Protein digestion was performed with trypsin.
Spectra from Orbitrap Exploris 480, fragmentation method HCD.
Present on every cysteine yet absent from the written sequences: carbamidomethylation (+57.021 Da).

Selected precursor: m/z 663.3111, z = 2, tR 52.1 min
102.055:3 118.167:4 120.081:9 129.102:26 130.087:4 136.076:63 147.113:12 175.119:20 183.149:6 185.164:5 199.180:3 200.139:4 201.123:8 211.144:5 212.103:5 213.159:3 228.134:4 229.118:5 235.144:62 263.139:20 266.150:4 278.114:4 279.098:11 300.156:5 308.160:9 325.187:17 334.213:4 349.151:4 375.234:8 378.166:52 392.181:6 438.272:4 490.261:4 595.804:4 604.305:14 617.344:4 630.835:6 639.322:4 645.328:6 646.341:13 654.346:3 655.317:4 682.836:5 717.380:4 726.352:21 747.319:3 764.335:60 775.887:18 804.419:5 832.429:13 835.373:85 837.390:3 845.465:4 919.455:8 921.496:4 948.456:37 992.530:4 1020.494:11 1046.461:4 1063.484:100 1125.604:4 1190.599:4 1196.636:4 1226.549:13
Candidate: VYDLACNDTVR, secure, 99%
Modified residues: only the fixed ones | Molecular formula: C55H88N16O20S | Calculated mass: 1324.6082 Da | Precursor error: -0.4 ppm | Bond coverage: 9 of 10 | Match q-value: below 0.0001 | Neutral mass: 1324.608 Da | Residues whose order the peaks leave open: T9-V10
Fragment matches:
1063.48 y9
835.37 y7
136.08 Y immonium
235.14 a2
764.34 y6
378.17 b3
948.46 y8
263.14 b2
175.12 y1
604.31 y5
1226.55 y10
279.10 YD internal
375.23 y3
201.12 TV internal
392.18 YDL internal
300.16 DLA internal
229.12 DL internal
1046.46 y9-NH3
490.26 y4
Further peaks fit a co-eluting peptide: NPIIVSSSGLTDSAEKNQK (3+), giving y1 147.11, b2 212.10, b3 325.19, b4 438.27, y7 804.42, y9 1020.49, y11 1190.60